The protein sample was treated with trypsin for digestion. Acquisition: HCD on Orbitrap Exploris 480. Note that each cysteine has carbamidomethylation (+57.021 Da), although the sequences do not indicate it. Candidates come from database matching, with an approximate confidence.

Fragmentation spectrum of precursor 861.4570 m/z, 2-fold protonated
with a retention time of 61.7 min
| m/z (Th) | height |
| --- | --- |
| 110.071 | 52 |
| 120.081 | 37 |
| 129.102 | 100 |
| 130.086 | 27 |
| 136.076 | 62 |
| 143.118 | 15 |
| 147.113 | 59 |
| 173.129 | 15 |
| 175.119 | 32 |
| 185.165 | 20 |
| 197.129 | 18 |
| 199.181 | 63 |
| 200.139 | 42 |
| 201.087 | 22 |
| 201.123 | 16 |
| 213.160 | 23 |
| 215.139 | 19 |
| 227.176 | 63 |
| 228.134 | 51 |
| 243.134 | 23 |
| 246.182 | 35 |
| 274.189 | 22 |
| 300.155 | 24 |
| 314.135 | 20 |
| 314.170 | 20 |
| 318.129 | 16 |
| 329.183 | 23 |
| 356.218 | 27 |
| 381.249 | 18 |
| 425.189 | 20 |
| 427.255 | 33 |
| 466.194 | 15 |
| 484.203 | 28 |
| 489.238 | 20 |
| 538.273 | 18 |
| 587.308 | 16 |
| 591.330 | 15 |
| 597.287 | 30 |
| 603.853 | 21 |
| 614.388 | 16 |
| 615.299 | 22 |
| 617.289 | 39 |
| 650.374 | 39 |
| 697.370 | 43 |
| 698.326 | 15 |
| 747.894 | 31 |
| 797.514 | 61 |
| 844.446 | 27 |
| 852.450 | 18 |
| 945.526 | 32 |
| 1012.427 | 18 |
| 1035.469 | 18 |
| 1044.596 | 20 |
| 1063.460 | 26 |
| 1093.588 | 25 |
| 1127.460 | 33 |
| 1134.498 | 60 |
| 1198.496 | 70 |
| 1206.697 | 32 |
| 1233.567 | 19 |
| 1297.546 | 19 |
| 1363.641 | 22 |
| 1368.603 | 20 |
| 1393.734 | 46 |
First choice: NLTPDHVEESIAGIVK
Chance of being right: 99%
Other contenders: nothing close
Cleavages seen: 9 of 15
Order taken from the database: N1-L2, P4-D5, S10-G13
Peak labels:
- imm(H), 110.071
- y1-H2O, 129.102
- y1-NH3, 130.086
- y1, 147.113
- a2, 200.139
- b2, 228.134
- y2, 246.182
- internal TPD, 314.135
- b3, 329.183
- y11^2, 591.330
- y13^2, 697.370
- y14^2, 747.894
- p-H2O^2, 852.450
- y9, 945.526
- b9, 1035.469
- y10, 1044.596
- b13, 1363.641
- y13, 1393.734
Further peaks fit a co-eluting peptide: LLEAVADTDEELMM(+15.99)K, 2+, precursor 862.41. Ions: b2 227.176, b3 356.218, y3 425.189, b4 427.255, y4 538.273, y8 1012.427, y9 1127.460, y10 1198.496, y12 1368.603